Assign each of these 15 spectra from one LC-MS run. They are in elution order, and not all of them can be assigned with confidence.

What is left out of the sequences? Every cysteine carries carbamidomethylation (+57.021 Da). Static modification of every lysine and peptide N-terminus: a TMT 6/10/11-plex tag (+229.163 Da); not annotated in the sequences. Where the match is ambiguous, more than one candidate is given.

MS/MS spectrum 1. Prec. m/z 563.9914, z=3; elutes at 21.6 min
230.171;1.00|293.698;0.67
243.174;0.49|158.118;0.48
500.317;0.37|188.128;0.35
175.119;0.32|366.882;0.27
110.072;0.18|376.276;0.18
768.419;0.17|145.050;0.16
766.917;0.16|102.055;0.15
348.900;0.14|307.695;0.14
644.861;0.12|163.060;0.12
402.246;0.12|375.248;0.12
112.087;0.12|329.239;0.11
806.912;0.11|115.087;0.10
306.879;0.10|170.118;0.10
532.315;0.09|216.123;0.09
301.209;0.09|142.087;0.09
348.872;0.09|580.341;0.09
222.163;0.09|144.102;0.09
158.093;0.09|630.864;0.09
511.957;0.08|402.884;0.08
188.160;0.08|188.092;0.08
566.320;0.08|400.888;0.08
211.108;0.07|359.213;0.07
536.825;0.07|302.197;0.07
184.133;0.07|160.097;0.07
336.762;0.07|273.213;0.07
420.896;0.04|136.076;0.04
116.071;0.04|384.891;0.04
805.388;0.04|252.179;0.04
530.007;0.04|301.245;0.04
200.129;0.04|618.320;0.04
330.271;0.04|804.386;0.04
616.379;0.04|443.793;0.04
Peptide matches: {"AVKEGESELNR": "90%"}
Modifications: only the fixed ones
Share of listed intensity explained: 27%
Bonds covered: 6 of 10
Marked peaks: 102.055 immonium E, 112.087 immonium R-NH3, 158.093 y1-NH3, 175.119 y1, 230.171 whole tag, 273.213 a1, 301.209 b1, 402.246 y3, 443.793 b4++, 536.825 b6++, 580.341 b7++, 618.320 y5, 644.861 b8++, 804.386 y7

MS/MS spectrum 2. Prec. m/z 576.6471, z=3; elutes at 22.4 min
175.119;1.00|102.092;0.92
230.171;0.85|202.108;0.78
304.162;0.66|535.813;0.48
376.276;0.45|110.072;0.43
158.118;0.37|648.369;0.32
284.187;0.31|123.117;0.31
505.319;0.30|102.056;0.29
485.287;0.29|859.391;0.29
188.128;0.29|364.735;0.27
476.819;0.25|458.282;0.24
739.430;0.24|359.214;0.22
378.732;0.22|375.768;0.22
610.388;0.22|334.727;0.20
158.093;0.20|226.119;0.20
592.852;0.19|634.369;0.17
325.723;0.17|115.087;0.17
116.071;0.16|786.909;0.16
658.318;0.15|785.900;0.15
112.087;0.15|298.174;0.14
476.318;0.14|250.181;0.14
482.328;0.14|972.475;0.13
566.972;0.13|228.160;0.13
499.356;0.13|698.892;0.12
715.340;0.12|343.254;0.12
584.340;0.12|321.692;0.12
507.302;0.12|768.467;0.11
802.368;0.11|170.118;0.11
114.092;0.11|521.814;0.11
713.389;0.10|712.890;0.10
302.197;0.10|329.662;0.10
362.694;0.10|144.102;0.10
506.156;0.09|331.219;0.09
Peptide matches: {"LRQELGSGPQEER": "99%"}
Modifications: only the fixed ones
Share of listed intensity explained: 42%
Bonds covered: 11 of 12
Marked peaks: 102.056 immonium E, 112.087 immonium R-NH3, 158.093 y1-NH3, 175.119 y1, 230.171 whole tag, 250.181 b2++, 304.162 y2, 329.662 y5++, 343.254 b1, 378.732 b4++, 482.328 b2-NH3, 499.356 b2, 507.302 b7++, 535.813 b8++, 584.340 b9++, 610.388 b3-NH3, 648.369 b10++, 658.318 y5, 712.890 b11++, 713.389 b11++ isotope, 715.340 y6, 739.430 b4-NH3, 802.368 y7, 859.391 y8, 972.475 y9

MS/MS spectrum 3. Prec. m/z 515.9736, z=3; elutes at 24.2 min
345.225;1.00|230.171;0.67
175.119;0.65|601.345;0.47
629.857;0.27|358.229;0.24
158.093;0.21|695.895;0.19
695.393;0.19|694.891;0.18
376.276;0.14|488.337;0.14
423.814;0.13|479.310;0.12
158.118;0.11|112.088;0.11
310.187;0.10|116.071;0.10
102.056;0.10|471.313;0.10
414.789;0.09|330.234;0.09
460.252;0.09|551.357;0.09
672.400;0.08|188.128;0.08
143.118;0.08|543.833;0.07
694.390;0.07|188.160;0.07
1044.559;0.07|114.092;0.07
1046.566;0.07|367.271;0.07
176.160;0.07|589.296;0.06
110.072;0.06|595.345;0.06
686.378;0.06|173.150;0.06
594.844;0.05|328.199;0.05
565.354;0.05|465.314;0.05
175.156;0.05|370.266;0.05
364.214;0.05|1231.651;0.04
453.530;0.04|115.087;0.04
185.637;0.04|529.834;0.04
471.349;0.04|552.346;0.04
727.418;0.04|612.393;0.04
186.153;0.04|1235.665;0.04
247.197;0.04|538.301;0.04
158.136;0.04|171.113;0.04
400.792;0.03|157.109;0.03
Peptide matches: {"QLKEEDGLR": "99%"}
Modifications: only the fixed ones
Share of listed intensity explained: 61%
Bonds covered: 8 of 8
Marked peaks: 102.056 immonium E, 112.088 immonium R-NH3, 143.118 int GL-CO, 157.109 y1-H2O, 158.093 y1-NH3, 171.113 int GL, 175.119 y1, 230.171 whole tag, 328.199 y3-NH3, 330.234 a1, 345.225 y3, 358.229 b1, 414.789 b3++, 460.252 y4, 471.313 b2, 471.349 int LK, 479.310 b4++, 538.301 y7++, 543.833 b5++, 589.296 y5, 594.844 y8++, 595.345 y8++ isotope, 601.345 b6++, 629.857 b7++

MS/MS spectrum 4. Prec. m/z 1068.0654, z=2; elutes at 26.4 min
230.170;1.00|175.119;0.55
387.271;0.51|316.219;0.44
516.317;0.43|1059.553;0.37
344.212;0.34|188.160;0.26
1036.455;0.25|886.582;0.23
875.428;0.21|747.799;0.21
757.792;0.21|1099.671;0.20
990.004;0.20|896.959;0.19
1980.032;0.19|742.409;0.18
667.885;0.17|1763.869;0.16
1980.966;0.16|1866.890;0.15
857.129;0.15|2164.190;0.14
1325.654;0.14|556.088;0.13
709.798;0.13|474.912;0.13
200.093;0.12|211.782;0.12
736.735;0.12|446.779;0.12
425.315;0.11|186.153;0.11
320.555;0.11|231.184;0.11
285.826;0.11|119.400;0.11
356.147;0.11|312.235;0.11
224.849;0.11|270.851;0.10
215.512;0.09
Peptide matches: {"NTCNSTEKPEELVR": "90%"}
Modifications: only the fixed ones
Share of listed intensity explained: 48%
Bonds covered: 6 of 13
Marked peaks: 175.119 y1, 230.170 whole tag, 316.219 a1, 344.212 b1, 356.147 int PEE, 387.271 y3, 516.317 y4, 742.409 y6, 1036.455 b7, 1059.553 parent-NH3++, 1099.671 y7

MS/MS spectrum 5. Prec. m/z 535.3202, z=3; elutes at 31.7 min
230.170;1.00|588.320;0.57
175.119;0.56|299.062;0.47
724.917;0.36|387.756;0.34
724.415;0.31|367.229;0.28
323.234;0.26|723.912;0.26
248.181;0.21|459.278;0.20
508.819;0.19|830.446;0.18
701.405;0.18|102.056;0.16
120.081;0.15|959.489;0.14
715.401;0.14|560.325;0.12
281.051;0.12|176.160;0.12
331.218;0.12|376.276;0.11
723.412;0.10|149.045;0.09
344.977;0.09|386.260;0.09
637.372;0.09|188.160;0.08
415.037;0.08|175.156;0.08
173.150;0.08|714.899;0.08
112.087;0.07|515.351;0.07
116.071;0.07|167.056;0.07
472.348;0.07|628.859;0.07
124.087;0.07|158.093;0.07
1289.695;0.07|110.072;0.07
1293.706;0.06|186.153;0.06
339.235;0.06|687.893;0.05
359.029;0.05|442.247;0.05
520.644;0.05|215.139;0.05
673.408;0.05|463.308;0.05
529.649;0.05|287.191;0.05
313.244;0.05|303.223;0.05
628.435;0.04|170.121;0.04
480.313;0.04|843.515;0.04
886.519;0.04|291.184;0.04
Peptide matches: {"DSLREELRK": "75%"}
Marked peaks: 102.056 immonium E, 112.087 immonium R-NH3, 230.170 whole tag, 323.234 y3++, 376.276 y1, 387.756 y4++, 515.351 y2-NH3, 529.649 parent-NH3+++, 628.435 y3-NH3, 701.405 b4, 830.446 b5, 886.519 y5-NH3, 959.489 b6

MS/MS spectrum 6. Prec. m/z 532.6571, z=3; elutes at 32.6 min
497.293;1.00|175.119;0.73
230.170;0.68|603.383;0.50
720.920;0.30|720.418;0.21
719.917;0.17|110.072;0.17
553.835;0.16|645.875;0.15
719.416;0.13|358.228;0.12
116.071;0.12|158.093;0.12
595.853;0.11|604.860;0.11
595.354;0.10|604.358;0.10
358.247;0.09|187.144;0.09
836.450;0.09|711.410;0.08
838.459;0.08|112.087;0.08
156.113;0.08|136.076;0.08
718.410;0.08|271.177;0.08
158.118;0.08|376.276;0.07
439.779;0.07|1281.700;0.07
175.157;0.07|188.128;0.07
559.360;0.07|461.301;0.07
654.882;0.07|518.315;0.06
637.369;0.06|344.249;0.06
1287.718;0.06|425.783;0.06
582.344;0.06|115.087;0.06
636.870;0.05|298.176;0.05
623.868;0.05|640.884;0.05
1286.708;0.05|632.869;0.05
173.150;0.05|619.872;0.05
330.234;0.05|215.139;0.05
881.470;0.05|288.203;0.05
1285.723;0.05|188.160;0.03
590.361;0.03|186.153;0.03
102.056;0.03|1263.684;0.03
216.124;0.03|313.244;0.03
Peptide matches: {"QKYDITTLR": "99%"}
Modifications: only the fixed ones
Share of listed intensity explained: 61%
Bonds covered: 8 of 8
Marked peaks: 112.087 immonium R-NH3, 136.076 immonium Y, 158.093 y1-NH3, 175.119 y1, 187.144 int IT-CO, 215.139 int IT, 230.170 whole tag, 271.177 y2-NH3, 288.203 y2, 330.234 a1, 358.228 b1, 358.247 b2++, 439.779 b3++, 497.293 b4++, 553.835 b5++, 595.354 b6-H2O++, 595.853 b6-H2O++ isotope, 603.383 y5, 604.358 b6++, 604.860 b6++ isotope, 619.872 y8++, 645.875 b7-H2O++, 654.882 b7++, 718.410 y6, 881.470 y7

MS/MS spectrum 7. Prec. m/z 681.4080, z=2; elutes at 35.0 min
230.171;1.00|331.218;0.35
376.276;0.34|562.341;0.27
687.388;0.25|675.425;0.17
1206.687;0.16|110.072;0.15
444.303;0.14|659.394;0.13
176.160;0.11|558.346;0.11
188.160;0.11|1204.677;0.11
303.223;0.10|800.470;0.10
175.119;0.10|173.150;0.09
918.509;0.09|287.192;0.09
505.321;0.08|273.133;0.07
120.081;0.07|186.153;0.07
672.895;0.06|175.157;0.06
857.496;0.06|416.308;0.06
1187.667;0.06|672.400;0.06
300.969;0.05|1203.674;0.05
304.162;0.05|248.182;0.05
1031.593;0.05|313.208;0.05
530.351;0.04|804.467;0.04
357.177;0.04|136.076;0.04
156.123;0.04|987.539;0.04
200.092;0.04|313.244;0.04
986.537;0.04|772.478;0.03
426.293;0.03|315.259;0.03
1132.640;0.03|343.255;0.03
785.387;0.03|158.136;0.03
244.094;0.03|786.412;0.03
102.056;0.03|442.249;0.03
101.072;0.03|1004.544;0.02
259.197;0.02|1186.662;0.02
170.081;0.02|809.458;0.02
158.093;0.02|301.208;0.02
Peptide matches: {"TINELGEK": "99%"}
Modifications: only the fixed ones
Share of listed intensity explained: 65%
Bonds covered: 7 of 7
Marked peaks: 102.056 immonium E, 230.171 whole tag, 244.094 int NE, 303.223 a1, 331.218 b1, 357.177 int INE, 376.276 y1, 416.308 a2, 426.293 b2-H2O, 444.303 b2, 505.321 y2, 530.351 a3, 558.346 b3, 562.341 y3, 659.394 a4, 672.400 parent-H2O++, 672.895 parent-NH3++, 675.425 y4, 687.388 b4, 772.478 a5, 800.470 b5, 804.467 y5, 857.496 b6, 918.509 y6, 986.537 b7, 987.539 b7 isotope, 1031.593 y7

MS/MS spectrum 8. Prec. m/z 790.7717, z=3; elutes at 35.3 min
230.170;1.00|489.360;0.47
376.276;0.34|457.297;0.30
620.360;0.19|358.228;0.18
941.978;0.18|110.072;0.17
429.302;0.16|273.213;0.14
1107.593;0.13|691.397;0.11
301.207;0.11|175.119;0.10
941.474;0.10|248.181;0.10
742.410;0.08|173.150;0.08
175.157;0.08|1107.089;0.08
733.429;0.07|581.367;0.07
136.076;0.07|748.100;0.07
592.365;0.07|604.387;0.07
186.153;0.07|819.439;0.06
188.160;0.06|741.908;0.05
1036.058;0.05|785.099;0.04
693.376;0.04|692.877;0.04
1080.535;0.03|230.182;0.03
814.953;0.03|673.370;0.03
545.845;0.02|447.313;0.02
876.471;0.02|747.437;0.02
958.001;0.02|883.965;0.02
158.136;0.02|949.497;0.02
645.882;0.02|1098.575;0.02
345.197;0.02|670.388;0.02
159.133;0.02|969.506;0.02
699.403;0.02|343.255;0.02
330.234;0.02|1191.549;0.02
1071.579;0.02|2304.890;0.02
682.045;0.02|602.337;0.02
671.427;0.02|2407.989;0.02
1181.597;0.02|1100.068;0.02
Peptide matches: {"AGVYATCQEAKEDIK": "99%"}
Modifications: only the fixed ones
Share of listed intensity explained: 70%
Bonds covered: 12 of 14
Marked peaks: 136.076 immonium Y, 230.170 whole tag, 273.213 a1, 301.207 b1, 330.234 a2, 358.228 b2, 376.276 y1, 429.302 a3, 457.297 b3, 489.360 y2, 545.845 y5++, 581.367 y6++, 592.365 a4, 602.337 int KED, 604.387 y3, 620.360 b4, 645.882 y7++, 673.370 int AKED, 691.397 b5, 733.429 y4, 785.099 parent-NH3+++, 819.439 b11++, 883.965 b12++, 941.474 b13++, 941.978 b13++ isotope, 1080.535 b8

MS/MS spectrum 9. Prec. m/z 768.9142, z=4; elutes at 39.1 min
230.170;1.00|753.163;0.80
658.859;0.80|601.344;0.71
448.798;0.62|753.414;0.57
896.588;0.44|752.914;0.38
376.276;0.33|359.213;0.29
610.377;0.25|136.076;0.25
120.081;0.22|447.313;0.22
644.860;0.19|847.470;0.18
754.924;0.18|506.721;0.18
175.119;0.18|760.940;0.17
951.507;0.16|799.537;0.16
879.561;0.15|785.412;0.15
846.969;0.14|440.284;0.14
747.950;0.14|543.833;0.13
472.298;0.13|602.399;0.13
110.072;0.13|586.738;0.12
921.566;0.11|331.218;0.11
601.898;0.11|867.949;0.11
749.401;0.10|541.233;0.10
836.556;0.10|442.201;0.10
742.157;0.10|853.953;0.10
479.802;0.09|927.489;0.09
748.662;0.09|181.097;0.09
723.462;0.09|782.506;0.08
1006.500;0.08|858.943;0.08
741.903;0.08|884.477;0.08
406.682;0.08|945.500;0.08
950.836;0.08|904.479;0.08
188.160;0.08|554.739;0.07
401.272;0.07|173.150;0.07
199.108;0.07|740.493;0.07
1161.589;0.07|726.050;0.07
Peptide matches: {"EIEKQDDM[Oxidation]TSFYNTPPLGKR": "99%"}
Modifications: oxidation on M8
Share of listed intensity explained: 60%
Bonds covered: 10 of 19
Marked peaks: 120.081 immonium F, 136.076 immonium Y, 175.119 y1, 230.170 whole tag, 331.218 a1, 359.213 b1, 440.284 y6-NH3++, 448.798 y6++, 472.298 b2, 479.802 b4++, 543.833 b5++, 601.344 b3, 658.859 b7++, 752.914 parent-CH4SO++++, 753.163 parent-CH4SO++++ isotope, 753.414 parent-CH4SO++++ 2nd isotope, 754.924 y11++, 782.506 y5-NH3, 799.537 y5, 879.561 y6-NH3, 896.588 y6

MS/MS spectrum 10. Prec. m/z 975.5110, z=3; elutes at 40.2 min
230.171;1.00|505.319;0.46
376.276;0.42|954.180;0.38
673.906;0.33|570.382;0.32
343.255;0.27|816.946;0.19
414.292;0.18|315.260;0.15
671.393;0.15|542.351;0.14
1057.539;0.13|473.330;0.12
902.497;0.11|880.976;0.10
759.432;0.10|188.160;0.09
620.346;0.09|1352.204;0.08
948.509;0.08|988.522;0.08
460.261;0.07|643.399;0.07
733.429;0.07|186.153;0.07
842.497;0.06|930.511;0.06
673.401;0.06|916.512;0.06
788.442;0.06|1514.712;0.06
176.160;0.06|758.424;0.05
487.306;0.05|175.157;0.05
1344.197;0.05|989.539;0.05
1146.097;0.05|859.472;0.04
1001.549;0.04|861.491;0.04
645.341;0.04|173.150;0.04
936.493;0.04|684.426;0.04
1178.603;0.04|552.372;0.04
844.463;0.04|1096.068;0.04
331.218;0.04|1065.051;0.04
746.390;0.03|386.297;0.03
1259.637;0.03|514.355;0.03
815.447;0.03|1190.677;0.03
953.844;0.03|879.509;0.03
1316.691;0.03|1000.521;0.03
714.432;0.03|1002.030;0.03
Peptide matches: {"LAQESTM[Oxidation]DVENDKQQLDEK": "99%"}
Modifications: oxidation on M7
Share of listed intensity explained: 64%
Bonds covered: 15 of 18
Marked peaks: 230.171 whole tag, 315.260 a1, 343.255 b1, 376.276 y1, 386.297 a2, 414.292 b2, 487.306 y2-H2O, 505.319 y2, 514.355 a3, 542.351 b3, 620.346 y3, 643.399 a4, 671.393 b4, 673.906 y7++, 733.429 y4, 758.424 b5, 788.442 y9++, 844.463 y5-NH3, 859.472 b6, 861.491 y5, 902.497 y11++, 954.180 parent-CH4SO+++, 989.539 y6, 1057.539 b8-CH4SO, 1514.712 b12-CH4SO

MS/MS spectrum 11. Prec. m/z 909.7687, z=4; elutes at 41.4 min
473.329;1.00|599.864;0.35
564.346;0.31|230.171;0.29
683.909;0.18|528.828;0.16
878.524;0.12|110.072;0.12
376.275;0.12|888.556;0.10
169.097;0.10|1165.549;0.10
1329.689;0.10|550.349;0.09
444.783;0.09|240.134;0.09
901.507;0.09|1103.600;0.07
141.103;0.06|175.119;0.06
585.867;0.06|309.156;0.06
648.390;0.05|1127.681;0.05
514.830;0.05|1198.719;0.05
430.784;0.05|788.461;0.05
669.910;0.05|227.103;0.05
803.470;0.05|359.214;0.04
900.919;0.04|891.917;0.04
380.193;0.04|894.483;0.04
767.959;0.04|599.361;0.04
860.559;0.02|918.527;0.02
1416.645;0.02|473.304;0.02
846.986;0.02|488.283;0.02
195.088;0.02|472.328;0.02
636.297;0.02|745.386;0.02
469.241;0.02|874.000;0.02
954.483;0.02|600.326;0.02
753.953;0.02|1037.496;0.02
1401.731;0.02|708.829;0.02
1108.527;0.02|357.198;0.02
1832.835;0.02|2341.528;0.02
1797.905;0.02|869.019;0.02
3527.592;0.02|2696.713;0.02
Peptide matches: {"ETAKPAAAPAPAASAAPEPLKDSAFDPK": "99%"}
Modifications: only the fixed ones
Share of listed intensity explained: 69%
Bonds covered: 14 of 27
Marked peaks: 141.103 int PA-CO, 169.097 int PA, 227.103 int PE, 230.171 whole tag, 240.134 int PAA, 359.214 b1, 376.275 y1, 444.783 b4++, 469.241 int PAASAA, 473.329 y2, 528.828 b6++, 564.346 b7++, 599.864 b8++, 648.390 b9++, 683.909 b10++, 767.959 b12++, 788.461 y10++, 803.470 b13++, 846.986 b14++, 860.559 a4, 874.000 b15-NH3++, 888.556 b4, 901.507 y12++, 1127.681 b7, 1198.719 b8

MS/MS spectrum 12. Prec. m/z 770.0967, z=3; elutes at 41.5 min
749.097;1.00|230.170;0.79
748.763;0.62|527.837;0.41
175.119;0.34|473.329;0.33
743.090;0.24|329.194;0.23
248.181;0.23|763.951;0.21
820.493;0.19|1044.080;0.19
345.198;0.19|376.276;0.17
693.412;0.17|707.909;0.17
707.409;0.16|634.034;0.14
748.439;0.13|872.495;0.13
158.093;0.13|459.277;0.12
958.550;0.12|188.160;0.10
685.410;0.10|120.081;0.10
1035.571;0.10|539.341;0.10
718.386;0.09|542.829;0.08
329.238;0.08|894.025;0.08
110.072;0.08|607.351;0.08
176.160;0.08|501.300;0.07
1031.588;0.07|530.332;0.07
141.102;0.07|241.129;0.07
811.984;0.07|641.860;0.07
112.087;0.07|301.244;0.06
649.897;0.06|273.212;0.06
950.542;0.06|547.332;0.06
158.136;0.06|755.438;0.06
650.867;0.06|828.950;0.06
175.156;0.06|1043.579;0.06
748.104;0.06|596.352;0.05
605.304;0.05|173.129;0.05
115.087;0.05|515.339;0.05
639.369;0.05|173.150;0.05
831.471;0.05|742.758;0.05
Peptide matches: {"DRPKEESLLLFEAM[Oxidation]R": "99%"}
Modifications: oxidation on M14
Share of listed intensity explained: 56%
Bonds covered: 11 of 14
Marked peaks: 112.087 immonium R-NH3, 120.081 immonium F, 158.093 y1-NH3, 175.119 y1, 230.170 whole tag, 329.194 y3-CH4SO, 345.198 b1, 501.300 b2, 542.829 b5++, 605.304 y5-CH4SO, 607.351 b6++, 641.860 b7-H2O++, 650.867 b7++, 707.409 b8++, 707.909 b8++ isotope, 718.386 y6-CH4SO, 748.763 parent-CH4SO+++, 749.097 parent-CH4SO+++ isotope, 755.438 b9-NH3++, 763.951 b9++, 811.984 b10-NH3++, 820.493 b10++, 831.471 y7-CH4SO, 894.025 b11++, 958.550 b12++, 1031.588 y9-CH4SO

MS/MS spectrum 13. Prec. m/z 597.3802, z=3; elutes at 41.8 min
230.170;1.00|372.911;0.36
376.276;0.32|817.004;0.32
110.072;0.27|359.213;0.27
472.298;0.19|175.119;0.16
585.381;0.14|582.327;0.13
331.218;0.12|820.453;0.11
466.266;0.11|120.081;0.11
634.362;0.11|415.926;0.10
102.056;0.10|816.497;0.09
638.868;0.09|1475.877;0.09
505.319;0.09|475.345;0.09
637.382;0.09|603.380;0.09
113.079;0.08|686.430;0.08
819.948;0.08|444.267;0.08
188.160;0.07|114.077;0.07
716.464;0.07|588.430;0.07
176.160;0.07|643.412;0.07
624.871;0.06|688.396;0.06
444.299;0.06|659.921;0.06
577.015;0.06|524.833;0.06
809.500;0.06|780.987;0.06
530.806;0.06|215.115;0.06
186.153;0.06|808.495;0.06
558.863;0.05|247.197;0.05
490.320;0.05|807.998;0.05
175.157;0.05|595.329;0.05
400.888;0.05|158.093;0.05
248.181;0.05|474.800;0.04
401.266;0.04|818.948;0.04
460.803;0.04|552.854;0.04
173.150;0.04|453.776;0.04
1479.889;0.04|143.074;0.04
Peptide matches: {"ELLTLKEEK": "99%"}
Modifications: only the fixed ones
Share of listed intensity explained: 41%
Bonds covered: 7 of 8
Marked peaks: 102.056 immonium E, 230.170 whole tag, 331.218 a1, 359.213 b1, 376.276 y1, 444.299 a2, 472.298 b2, 505.319 y2, 552.854 y5++, 585.381 b3, 603.380 y6++, 634.362 y3, 643.412 b7++, 659.921 y7++, 686.430 b4, 716.464 y8++

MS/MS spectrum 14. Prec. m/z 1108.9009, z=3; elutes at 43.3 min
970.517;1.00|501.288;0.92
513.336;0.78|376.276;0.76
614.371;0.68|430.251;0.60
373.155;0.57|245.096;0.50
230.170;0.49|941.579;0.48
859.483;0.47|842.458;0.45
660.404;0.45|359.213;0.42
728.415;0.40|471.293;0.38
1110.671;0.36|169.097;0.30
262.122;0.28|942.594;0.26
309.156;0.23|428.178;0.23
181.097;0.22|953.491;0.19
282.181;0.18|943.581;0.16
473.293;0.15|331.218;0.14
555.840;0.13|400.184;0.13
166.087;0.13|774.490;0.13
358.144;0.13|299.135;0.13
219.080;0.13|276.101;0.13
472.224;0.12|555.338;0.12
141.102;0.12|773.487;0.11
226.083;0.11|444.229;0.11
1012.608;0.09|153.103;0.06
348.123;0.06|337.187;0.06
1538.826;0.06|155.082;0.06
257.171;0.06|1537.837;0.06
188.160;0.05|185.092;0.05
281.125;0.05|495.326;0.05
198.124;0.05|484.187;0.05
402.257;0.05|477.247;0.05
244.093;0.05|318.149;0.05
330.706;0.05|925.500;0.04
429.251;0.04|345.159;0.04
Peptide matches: {"EAALNNQPM[Oxidation]QVM[Oxidation]AEPSNEPAPALFHK": "99%"}
Modifications: oxidation on M9 and oxidation on M12
Share of listed intensity explained: 79%
Bonds covered: 14 of 25
Marked peaks: 141.102 int PA-CO, 169.097 int PA, 185.092 int PS, 219.080 int M[Oxidation]A, 226.083 int NE-H2O, 230.170 whole tag, 244.093 int NE, 245.096 int PM[Oxidation], 257.171 y2++, 276.101 int M[Oxidation]Q, 281.125 int PSN-H2O, 282.181 int PAL, 299.135 int PSN, 318.149 int VM[Oxidation]A, 330.706 y3++, 331.218 a1, 337.187 int PAPA, 348.123 int M[Oxidation]AE, 359.213 b1, 373.155 int QPM[Oxidation], 376.276 y1, 402.257 a2, 428.178 int EPSN, 429.251 int PALF, 430.251 b2, 471.293 y6++, 472.224 int PM[Oxidation]QV, 473.293 a3, 495.326 y2-H2O, 501.288 b3, 513.336 y2, 555.338 y8++, 555.840 y8++ isotope, 614.371 b4, 660.404 y3, 728.415 b5, 773.487 y4, 842.458 b6, 941.579 y6, 953.491 b7-NH3, 970.517 b7, 1012.608 y7

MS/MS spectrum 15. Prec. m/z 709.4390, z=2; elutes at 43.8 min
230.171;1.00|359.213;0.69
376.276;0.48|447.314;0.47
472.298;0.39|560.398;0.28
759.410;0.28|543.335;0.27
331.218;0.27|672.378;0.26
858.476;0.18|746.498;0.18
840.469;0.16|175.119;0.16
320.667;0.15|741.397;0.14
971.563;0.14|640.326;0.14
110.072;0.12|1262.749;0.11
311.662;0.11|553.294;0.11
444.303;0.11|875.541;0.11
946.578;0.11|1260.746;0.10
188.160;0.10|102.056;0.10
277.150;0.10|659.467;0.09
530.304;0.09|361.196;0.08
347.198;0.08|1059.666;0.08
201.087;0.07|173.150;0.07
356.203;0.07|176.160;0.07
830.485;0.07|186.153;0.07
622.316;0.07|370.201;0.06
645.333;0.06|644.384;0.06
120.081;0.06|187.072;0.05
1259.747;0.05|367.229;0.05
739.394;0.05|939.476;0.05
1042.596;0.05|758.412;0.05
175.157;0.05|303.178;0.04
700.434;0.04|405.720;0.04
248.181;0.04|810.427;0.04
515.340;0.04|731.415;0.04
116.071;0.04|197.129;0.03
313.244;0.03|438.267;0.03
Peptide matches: {"ELAESVIAK": "99%"}
Modifications: only the fixed ones
Share of listed intensity explained: 70%
Bonds covered: 8 of 8
Marked peaks: 102.056 immonium E, 201.087 int AE, 230.171 whole tag, 331.218 a1, 359.213 b1, 376.276 y1, 444.303 a2, 447.314 y2, 472.298 b2, 515.340 a3, 543.335 b3, 560.398 y3, 644.384 a4, 659.467 y4, 672.378 b4, 700.434 parent-H2O++, 731.415 a5, 741.397 b5-H2O, 746.498 y5, 759.410 b5, 830.485 a6, 840.469 b6-H2O, 858.476 b6, 875.541 y6, 946.578 y7, 971.563 b7, 1042.596 b8, 1059.666 y8
Looks chimeric with: HADSVAELGEQIDNLQR (3+, m/z 708.70): 175.119 y1, 303.178 y2, 438.267 b2, 530.304 y4, 553.294 b3, 640.326 b4, 645.333 y5, 739.394 b5, 758.412 y6, 810.427 b6, 939.476 b7

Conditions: The sample was taken from Mus musculus. The sample: strain: C57BL/6 background; material: tibialis anterior muscle; health: mixed: healthy and Duchenne muscular dystrophy models; time: 16 weeks of age; multiplexed genotypes: wild type, mdx, mdx52 (3 mice each); fraction: IEF fraction 70. Enzyme used for proteolysis: trypsin. Instrument and fragmentation method: Q Exactive, HCD.